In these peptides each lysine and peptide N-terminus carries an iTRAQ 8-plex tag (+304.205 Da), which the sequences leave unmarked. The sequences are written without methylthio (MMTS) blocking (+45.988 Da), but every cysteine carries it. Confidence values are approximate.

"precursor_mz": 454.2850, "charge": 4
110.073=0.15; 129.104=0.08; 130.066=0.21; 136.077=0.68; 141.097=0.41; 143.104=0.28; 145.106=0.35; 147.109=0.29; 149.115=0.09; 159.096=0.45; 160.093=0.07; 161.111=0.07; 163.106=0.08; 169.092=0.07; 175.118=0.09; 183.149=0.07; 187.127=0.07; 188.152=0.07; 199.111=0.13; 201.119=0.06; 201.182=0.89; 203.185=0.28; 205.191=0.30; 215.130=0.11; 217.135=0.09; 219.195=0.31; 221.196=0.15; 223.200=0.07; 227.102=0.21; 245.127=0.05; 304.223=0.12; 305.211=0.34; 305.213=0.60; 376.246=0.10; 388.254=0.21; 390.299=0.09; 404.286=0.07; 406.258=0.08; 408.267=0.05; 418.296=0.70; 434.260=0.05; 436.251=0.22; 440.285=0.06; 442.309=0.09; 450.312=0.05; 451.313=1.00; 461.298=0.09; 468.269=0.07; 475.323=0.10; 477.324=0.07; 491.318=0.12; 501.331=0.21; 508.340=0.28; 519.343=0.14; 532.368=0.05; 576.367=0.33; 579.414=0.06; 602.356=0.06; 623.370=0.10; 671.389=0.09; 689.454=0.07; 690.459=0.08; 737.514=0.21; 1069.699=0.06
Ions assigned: 451.31 is y1+; 442.31 is y2++; 1069.70 is y3+; 418.30 is b1+; 519.34 is b2+; 501.33 is b2-H2O+; 390.30 is a1+; 305.21 is cleaved tag
ID: LTPEWKK (98%)
Mods: only the fixed ones
Precursor mass error: -6.7 ppm
Intensity explained: 22%
Bonds covered: 5 of 6
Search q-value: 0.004
Taxon: Homo sapiens
Observed mass: 1813.111 Da
Residues the ladder does not order: P3-E4

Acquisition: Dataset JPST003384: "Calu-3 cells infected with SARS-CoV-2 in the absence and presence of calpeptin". Sampled organism(s): Homo sapiens. Recorded for this sample: strain: Calu-3; material: cells. Cleavage enzyme: trypsin. The instrument used was TripleTOF 5600.